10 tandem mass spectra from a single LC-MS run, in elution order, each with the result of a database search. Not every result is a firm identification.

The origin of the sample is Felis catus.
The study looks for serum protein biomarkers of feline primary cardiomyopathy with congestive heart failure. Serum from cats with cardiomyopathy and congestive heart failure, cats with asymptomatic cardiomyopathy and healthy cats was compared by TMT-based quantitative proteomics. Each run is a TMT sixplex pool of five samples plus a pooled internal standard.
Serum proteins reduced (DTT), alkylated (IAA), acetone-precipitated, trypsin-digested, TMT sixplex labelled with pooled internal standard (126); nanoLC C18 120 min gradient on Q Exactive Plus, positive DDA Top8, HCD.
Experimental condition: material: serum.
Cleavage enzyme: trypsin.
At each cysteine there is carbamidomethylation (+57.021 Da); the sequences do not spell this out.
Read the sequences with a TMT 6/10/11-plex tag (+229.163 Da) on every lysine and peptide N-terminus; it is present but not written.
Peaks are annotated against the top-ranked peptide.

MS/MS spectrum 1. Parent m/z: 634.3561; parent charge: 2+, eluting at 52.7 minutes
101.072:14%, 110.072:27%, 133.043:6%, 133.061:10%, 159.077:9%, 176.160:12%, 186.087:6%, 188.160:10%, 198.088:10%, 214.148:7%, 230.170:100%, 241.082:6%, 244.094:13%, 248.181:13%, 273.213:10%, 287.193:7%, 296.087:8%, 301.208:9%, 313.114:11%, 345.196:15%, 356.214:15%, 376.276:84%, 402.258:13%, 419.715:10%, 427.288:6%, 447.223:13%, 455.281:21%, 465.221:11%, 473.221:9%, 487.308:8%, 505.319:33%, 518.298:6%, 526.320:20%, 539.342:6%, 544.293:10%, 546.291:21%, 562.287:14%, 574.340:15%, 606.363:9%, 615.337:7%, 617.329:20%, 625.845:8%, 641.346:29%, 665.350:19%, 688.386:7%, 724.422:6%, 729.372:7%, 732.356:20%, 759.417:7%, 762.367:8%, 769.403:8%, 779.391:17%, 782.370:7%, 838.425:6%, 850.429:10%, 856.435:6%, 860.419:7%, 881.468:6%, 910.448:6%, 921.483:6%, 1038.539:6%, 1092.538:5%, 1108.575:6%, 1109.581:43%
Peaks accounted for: y1 +K (376.276) | y2 +Y (539.342) | y4 +AN (724.422) | b1 +A (301.208) | b3 +NE (544.293) | b4 +A (615.337) | b5 +N (729.372) | a1 (273.213) | p-NH3++ (625.845) | intact tag (230.170)
Top hit: ANEANYK
Certainty: fairly high
From protein: Alpha-2-macroglobulin (A2M, A0ABI7YCN6)
Location: 377-383
Residues whose order the peaks leave open: N2-E3

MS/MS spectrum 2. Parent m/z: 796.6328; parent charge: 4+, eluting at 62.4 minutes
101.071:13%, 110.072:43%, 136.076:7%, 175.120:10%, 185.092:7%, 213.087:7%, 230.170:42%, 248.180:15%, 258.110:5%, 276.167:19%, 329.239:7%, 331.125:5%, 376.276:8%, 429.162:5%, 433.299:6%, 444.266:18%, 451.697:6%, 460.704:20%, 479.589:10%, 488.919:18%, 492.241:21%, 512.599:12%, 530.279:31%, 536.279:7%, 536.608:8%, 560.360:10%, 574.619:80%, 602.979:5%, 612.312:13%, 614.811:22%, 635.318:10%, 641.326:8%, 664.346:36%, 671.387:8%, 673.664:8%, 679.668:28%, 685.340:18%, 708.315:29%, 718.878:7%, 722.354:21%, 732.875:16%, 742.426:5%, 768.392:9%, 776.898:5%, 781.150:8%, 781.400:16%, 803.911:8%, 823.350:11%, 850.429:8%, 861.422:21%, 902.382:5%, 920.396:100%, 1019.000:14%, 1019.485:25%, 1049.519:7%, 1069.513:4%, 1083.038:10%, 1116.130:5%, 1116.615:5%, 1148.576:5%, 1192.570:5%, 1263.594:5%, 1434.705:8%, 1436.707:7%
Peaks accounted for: y1 +R (175.120) | y2 +T (276.167) | y4 +SE (492.241) | y6 +TD (708.315) | y7 +D (823.350) | y8 +P (920.396) | y8++ (460.704) | b3 +GQN(deam) (530.279) | b9++ (614.811) | b10++ +V (664.346) | b11++ +H (732.875) | b11+++ (488.919) | b12++ +A (768.392) | b12+++ (512.599) | b13++ +A (803.911) | b13+++ (536.279) | b14++ +D (861.422) | b14+++ (574.619) | b15+++ +L (612.312) | b16+++ +S (641.326) | b17++ +D (1019.000) | b17+++ (679.668) | b18++ +Q (1083.038) | b18+++ (722.354) | y8-H2O (902.382) | y8-H2O++ (451.697) | internal PD-CO (185.092) | internal PD (213.087) | internal AAD (258.110) | internal SDQ (331.125) | internal PDTD (429.162) | imm(Q) (101.071) | imm(H) (110.072) | intact tag (230.170) | b13+++ M+1 (536.608)
Top hit: GQN(deam)GVQREEVHAADLSDQVPDTDSETR
Certainty: high
From protein: Complement C3 (C3, A0ABI8ASK7)
Location: 954-980
Residues whose order the peaks leave open: G1-N3, G4-E9, T22-D23, S24-E25

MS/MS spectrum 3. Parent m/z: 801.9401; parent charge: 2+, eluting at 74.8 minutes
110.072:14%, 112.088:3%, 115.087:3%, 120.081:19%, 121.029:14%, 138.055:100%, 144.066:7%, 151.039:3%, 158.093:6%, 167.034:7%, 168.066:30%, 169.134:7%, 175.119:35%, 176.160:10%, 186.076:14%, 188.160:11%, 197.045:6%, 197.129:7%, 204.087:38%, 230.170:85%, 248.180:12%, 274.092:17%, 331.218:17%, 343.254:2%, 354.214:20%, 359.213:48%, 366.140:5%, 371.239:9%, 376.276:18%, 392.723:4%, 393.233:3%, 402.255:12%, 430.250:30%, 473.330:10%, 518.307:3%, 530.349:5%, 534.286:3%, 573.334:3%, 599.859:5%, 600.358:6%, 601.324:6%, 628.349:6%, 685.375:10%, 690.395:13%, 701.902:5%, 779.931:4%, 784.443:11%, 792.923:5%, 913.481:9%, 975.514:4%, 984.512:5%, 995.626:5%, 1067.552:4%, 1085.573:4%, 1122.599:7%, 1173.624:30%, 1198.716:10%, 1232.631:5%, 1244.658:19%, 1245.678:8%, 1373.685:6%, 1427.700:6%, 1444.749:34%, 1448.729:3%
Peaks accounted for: y1 +R (175.119) | y3 +PV (371.239) | y4 +F (518.307) | y6 +AT (690.395) | y9 +GVE (975.514) | y11 +PT (1173.624) | y12 +A (1244.658) | b1 +E (359.213) | b2 +A (430.250) | b4 +PT (628.349) | b5 +G (685.375) | b6 +V (784.443) | b7 +E (913.481) | b8 +A (984.512) | b9 +T (1085.573) | b10 +F (1232.631) | y1-NH3 (158.093) | y3-NH3 (354.214) | b9-H2O (1067.552) | a1 (331.218) | a2 (402.255) | a4 (600.358) | p-H2O++ (792.923) | imm(R-NH3) (112.088) | imm(F) (120.081) | intact tag (230.170)
Top hit: EAPTGVEATFPVR
Certainty: high
From protein: Ig-like domain-containing protein (A1BG, A0ABI8APP3)
Location: 166-178
Residues whose order the peaks leave open: P3-T4, P11-V12

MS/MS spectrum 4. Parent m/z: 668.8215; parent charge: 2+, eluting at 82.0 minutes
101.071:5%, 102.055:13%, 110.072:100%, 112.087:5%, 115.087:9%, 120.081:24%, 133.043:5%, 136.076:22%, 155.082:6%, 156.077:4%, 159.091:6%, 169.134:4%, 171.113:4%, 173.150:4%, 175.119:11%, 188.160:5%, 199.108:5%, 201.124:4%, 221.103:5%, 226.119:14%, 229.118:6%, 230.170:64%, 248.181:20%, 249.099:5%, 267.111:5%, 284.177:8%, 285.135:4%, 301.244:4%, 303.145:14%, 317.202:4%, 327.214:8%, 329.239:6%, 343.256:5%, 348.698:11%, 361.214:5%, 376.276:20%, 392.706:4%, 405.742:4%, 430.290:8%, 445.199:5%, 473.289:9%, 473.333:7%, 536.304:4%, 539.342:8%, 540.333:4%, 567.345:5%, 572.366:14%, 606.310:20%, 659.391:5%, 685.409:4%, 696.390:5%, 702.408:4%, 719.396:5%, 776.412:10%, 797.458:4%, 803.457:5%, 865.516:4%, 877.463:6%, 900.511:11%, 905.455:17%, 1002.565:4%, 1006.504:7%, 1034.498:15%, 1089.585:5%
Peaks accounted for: y2 +HF (303.145) | b3 +FND (606.310) | b4 +L (719.396) | b5 +G (776.412) | b6 +E (905.455) | b7 +E (1034.498) | y2-H2O (285.135) | a6 (877.463) | a7 (1006.504) | imm(E) (102.055) | imm(H) (110.072) | imm(F) (120.081) | intact tag (230.170)
Top hit: FNDLGEEHF
Certainty: high
From protein: Albumin (ALB, P49064)
Location: 35-43
Residues whose order the peaks leave open: F1-D3, H8-F9

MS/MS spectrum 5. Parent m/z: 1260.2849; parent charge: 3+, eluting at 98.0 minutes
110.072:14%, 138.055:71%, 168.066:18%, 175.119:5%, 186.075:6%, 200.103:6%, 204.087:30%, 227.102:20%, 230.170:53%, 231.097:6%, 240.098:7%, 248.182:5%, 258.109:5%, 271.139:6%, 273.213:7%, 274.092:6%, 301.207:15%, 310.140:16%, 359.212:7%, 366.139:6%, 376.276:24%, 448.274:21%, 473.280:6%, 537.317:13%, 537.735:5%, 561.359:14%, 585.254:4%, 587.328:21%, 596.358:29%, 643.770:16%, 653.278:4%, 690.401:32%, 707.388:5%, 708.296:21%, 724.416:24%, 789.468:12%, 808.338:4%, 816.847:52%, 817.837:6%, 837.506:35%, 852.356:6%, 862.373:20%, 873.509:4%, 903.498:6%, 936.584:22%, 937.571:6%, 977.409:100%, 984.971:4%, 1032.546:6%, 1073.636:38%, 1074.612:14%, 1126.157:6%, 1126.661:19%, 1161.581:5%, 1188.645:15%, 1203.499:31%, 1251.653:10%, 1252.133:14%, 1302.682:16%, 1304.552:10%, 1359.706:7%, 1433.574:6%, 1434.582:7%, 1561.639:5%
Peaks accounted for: y1 +K (376.276) | y3 +GY (596.358) | y4 +Q (724.416) | y5 +L (837.506) | y6 +V (936.584) | y7 +H (1073.636) | y7++ (537.317) | y8 +N(deam) (1188.645) | y9 +N (1302.682) | b1 +E (359.212) | b3 +LD (587.328) | b5 +CD (862.373) | b6 +D (977.409) | b8 +PE (1203.499) | b9 +T (1304.552) | b10 +E (1433.574) | b11 +Q (1561.639) | y4-NH3 (707.388) | internal QA (200.103) | internal PE (227.102) | internal ET (231.097) | internal EQ-H2O (240.098) | internal EQ (258.109) | internal QAA (271.139) | imm(H) (110.072) | intact tag (230.170) | b10 M+1 (1434.582)
Top hit: ELDCDDPETEQAALVAVDYINN(deam)HVLQGYK
Certainty: fairly high
From protein: Alpha-2-HS-glycoprotein (AHSG, A0ABI7YYG7)
Location: 29-57
Residues whose order the peaks leave open: L2-D3, C4-D5, P7-E8, A12-I20, G27-Y28

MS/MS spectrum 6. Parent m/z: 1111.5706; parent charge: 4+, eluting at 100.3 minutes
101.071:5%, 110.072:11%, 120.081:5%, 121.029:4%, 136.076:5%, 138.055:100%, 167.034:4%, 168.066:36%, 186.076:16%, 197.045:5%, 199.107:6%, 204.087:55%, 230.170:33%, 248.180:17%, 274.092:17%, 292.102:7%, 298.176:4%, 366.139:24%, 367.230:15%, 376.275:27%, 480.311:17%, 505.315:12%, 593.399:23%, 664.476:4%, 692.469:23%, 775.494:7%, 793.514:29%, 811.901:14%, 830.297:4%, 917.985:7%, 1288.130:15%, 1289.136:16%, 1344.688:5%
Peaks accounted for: y1 +K (376.275) | y2 +E (505.315) | y21++ (1344.688) | b1 +H (367.230) | b2 +L (480.311) | b3 +I (593.399) | b4 +V (692.469) | b5 +T (793.514) | b13++ (811.901) | b5-H2O (775.494) | internal VTP (298.176) | imm(Q) (101.071) | imm(H) (110.072) | imm(Y) (136.076) | intact tag (230.170)
Top hit: HLIVTPSGCGEQNMIGMTPTVIAVHYLDQTEQWEK picked at isotope +2
Certainty: fairly high
From protein: Complement C3 (C3, A0ABI8ASK7)
Location: 1003-1037
Residues whose order the peaks leave open: P6-N13, I15-W33

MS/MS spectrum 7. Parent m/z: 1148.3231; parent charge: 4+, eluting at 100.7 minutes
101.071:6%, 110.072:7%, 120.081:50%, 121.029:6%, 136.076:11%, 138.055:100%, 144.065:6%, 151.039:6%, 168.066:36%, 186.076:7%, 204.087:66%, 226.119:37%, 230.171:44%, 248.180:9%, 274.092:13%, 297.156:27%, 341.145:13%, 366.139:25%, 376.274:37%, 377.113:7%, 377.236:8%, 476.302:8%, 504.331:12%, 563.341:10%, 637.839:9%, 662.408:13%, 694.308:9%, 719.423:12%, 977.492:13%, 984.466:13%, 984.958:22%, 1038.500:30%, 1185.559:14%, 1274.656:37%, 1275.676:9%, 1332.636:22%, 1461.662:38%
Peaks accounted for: y1 +K (376.274) | y2 +Q (504.331) | y4 +SQ (719.423) | y6 +EE (977.492) | y9 +PTV (1274.656) | y9++ (637.839) | b1 +F (377.236) | b2 +V (476.302) | b3 +S (563.341) | b4 +V (662.408) | b7 +TCD (1038.500) | b8 +F (1185.559) | b9 +F (1332.636) | b10 +E (1461.662) | internal APG (226.119) | internal PQA (297.156) | internal ENP (341.145) | internal TCD (377.113) | imm(Q) (101.071) | imm(F) (120.081) | intact tag (230.171)
Top hit: FVSVTCDFFEPQAPAPGGENPAANQGPADLPTVEESQQK picked at isotope +2
Certainty: medium

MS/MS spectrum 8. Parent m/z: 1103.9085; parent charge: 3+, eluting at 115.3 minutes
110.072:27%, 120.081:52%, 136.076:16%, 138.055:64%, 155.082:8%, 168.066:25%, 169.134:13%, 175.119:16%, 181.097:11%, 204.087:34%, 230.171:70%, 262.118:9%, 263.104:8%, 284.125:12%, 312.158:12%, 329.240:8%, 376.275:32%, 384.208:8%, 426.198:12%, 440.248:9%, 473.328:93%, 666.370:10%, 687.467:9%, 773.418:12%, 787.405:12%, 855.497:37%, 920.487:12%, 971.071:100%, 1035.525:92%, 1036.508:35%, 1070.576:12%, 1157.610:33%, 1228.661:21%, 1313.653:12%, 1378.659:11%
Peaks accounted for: y1 +R (175.119) | y7 (855.497) | y10 +GSA (1070.576) | y11 +S (1157.610) | y12 +A (1228.661) | b5 (773.418) | b6 +F (920.487) | b7 +D (1035.525) | internal PVDN (426.198) | internal PTQL (440.248) | imm(F) (120.081) | intact tag (230.171)
Top hit: EELATFDPVDNIVFNM(ox)ASGSAPTQLQLR picked at isotope +1
Certainty: medium

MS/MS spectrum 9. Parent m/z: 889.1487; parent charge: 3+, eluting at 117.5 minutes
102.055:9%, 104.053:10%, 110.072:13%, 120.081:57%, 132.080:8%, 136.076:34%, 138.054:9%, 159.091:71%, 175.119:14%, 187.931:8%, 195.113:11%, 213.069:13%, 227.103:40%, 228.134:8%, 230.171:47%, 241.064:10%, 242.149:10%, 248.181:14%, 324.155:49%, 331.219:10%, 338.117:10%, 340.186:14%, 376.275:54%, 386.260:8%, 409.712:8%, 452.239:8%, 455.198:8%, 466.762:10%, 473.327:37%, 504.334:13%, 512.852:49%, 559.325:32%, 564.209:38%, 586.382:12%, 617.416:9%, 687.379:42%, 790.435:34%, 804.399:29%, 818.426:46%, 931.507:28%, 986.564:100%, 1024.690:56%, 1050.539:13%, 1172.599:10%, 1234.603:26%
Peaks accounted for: y1 +R (175.119) | y6 (790.435) | y8 +PV (986.564) | b1 +T (331.219) | b3 +ID (559.325) | b4 +Q (687.379) | b5 +M (818.426) | b6 +L (931.507) | b9 +SSE (1234.603) | internal PEI (340.186) | imm(E) (102.055) | imm(M) (104.053) | imm(Y) (136.076) | imm(W) (159.091) | intact tag (230.171)
Top hit: TIDQMLSSELQW(ox)PVPEIYLR picked at isotope +2
Certainty: low

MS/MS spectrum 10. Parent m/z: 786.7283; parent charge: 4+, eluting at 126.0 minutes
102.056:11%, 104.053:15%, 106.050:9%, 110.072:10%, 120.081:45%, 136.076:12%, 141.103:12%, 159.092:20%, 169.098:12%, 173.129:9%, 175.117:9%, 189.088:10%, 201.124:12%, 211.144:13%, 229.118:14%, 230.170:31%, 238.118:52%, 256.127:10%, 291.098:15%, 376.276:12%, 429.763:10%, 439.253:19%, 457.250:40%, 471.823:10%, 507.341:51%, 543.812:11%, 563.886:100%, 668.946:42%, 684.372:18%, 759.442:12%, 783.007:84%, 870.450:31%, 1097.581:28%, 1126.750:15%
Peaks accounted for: y1 +R (175.117) | y4 +PQG (457.250) | y6 +VQ (684.372) | y7 +W (870.450) | y9 +NL (1097.581) | b4++ (471.823) | b5++ +A (507.341) | b6 +L (1126.750) | b6++ (563.886) | b8++ +PL (668.946) | b10++ +LD (783.007) | internal PA-CO (141.103) | internal PA (169.098) | internal SL-CO (173.129) | internal SL (201.124) | internal LP (211.144) | internal LD (229.118) | internal PAS-H2O (238.118) | internal PAS (256.127) | internal PLLD (439.253) | imm(E) (102.056) | imm(W) (159.092) | intact tag (230.170)
Top hit: KEILALPLLDPASLLNLWVQPQGR picked at isotope +1
Certainty: fairly high
From protein: Sex hormone-binding globulin (SHBG, A0ABI8A7Z9)
Location: 315-338
Residues whose order the peaks leave open: K1-L4, P7-L8, L9-D10, P11-L15, N16-L17, V19-Q20, P21-G23